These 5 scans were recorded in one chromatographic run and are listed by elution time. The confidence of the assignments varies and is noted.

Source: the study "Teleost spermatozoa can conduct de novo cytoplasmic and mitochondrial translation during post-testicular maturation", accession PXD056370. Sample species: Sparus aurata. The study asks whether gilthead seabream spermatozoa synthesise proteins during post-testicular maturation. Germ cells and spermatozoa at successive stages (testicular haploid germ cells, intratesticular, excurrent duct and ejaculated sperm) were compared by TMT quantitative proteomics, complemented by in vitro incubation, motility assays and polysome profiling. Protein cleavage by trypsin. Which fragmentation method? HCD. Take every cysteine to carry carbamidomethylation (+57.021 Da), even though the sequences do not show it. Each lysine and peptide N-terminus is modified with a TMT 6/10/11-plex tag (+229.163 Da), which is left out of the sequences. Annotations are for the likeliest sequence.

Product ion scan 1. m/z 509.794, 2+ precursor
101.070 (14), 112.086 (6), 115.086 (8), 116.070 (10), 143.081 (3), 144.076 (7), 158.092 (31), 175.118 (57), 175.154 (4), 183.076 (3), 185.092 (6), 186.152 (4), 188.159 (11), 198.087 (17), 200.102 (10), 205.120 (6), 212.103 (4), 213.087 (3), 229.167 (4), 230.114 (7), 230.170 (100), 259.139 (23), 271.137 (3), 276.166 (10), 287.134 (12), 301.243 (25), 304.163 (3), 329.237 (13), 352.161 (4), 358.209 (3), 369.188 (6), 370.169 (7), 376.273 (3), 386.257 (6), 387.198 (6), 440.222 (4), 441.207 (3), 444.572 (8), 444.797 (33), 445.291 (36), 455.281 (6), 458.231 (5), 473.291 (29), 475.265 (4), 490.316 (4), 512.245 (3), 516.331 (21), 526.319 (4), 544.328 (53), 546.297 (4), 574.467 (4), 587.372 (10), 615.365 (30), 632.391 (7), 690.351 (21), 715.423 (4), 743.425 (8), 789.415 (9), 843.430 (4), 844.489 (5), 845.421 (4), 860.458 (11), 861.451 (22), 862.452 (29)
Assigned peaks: 101.070 immonium Q, 112.086 immonium R-NH3, 115.086 int. AA-CO, 143.081 int. AA, 158.092 y1-NH3, 175.118 y1, 200.102 int. AQ, 212.103 int. QT-H2O, 230.114 int. QT, 230.170 whole tag, 259.139 y2-NH3, 271.137 int. AAQ, 276.166 y2, 287.134 int. GSAA, 301.243 a1, 329.237 b1, 386.257 b2, 387.198 y3-NH3, 445.291 a3, 455.281 b3-H2O, 458.231 y4-NH3, 473.291 b3, 475.265 y4, 516.331 a4, 526.319 b4-H2O, 544.328 b4, 546.297 y5, 587.372 a5, 615.365 b5, 690.351 y7, 715.423 a6, 743.425 b6
Assignment: VGSAAQTR, probability 95%
Modifications: only the fixed ones; Molecular formula: C39[13C]4H76N13[15N]O14; Matched intensity: 69%; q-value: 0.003; Residues whose order the peaks leave open: none

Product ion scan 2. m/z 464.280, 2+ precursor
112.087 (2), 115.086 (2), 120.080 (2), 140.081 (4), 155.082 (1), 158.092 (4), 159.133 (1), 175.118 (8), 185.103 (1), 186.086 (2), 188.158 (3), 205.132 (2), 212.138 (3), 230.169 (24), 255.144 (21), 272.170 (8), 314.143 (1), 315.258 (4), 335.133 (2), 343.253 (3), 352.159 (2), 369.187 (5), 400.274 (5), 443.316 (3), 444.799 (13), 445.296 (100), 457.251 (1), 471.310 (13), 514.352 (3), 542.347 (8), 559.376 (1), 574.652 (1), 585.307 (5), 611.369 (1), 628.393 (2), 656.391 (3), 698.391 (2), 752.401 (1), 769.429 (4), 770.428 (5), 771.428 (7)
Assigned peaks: 112.087 immonium R-NH3, 158.092 y1-NH3, 175.118 y1, 230.169 whole tag, 255.144 y2-NH3, 272.170 y2, 314.143 int. GAAN, 315.258 a1, 343.253 b1, 369.187 y3-NH3, 400.274 b2, 443.316 a3, 457.251 y4, 471.310 b3, 514.352 a4, 542.347 b4, 585.307 y6, 628.393 a5, 656.391 b5
Assignment: IGAANPR, probability 95%
Modifications: only the fixed ones; Molecular formula: C37[13C]4H71N12[15N]O11; Matched intensity: 44%; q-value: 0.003; Residues whose order the peaks leave open: none

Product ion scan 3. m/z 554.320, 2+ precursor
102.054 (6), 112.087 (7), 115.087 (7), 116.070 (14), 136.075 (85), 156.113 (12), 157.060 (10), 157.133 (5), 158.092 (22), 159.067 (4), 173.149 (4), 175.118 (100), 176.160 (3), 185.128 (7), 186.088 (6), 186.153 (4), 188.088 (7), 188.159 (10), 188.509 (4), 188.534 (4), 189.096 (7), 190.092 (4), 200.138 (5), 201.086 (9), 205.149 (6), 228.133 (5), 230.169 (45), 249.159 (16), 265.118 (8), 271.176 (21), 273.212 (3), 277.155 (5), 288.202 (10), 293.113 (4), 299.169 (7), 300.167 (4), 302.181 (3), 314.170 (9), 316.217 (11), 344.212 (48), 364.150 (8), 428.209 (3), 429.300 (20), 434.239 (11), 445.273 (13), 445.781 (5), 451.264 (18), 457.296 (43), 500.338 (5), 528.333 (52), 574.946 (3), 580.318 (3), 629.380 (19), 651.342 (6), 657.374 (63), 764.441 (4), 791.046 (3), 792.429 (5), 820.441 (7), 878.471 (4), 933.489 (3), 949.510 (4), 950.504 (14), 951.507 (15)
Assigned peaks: 102.054 immonium E, 112.087 immonium R-NH3, 136.075 immonium Y, 157.133 int. LA-CO, 158.092 y1-NH3, 175.118 y1, 185.128 int. LA, 201.086 int. AE, 230.169 whole tag, 249.159 int. YL-CO, 265.118 int. EY-CO, 271.176 y2-NH3, 277.155 int. YL, 288.202 y2, 293.113 int. EY, 314.170 int. LAE, 316.217 a1, 344.212 b1, 364.150 int. AEY, 429.300 a2, 434.239 y3-NH3, 451.264 y3, 457.296 b2, 500.338 a3, 528.333 b3, 629.380 a4, 651.342 y5, 657.374 b4, 820.441 b5
Assignment: NLAEYLR, probability 90%
Modifications: only the fixed ones; Molecular formula: C47[13C]4H83N12[15N]O14; Matched intensity: 76%; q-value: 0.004; Residues whose order the peaks leave open: none

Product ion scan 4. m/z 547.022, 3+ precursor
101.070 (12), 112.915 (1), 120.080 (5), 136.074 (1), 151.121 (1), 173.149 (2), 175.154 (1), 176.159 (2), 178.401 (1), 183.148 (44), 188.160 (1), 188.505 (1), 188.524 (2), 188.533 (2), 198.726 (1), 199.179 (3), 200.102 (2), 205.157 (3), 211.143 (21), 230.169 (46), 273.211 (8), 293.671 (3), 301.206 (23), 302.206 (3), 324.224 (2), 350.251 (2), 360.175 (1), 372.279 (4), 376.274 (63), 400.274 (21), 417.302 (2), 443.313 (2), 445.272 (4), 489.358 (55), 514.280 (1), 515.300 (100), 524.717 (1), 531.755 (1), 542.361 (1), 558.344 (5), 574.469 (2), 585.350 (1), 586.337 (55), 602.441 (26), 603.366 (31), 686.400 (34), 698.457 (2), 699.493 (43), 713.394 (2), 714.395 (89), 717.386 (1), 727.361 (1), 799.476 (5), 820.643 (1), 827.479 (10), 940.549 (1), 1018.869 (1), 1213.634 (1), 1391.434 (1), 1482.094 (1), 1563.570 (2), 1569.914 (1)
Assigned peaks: 101.070 immonium Q, 183.148 int. LP-CO, 200.102 int. AQ, 211.143 int. LP, 230.169 whole tag, 273.211 a1, 301.206 b1, 302.206 b1 iso1, 324.224 int. LLP, 350.251 y4²⁺, 372.279 a2, 376.274 y1, 400.274 b2, 489.358 y2, 515.300 b3, 558.344 a4, 586.337 b4, 602.441 y3, 686.400 a5, 699.493 y4, 714.395 b5, 799.476 a6, 827.479 b6
Assignment: AVDAQLLPLIK, probability 99%
Modifications: only the fixed ones; Molecular formula: C71[13C]8H137N15[15N]2O19; Matched intensity: 88%; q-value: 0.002; Residues whose order the peaks leave open: none

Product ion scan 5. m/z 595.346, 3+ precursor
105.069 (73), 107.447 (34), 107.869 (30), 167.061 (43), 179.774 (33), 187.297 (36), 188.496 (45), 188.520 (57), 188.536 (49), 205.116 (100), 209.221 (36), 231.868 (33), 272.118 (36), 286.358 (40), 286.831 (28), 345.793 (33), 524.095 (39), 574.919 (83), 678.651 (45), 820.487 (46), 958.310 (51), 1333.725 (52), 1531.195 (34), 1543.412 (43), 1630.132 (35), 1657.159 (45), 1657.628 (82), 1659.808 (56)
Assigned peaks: -
Assignment: unknown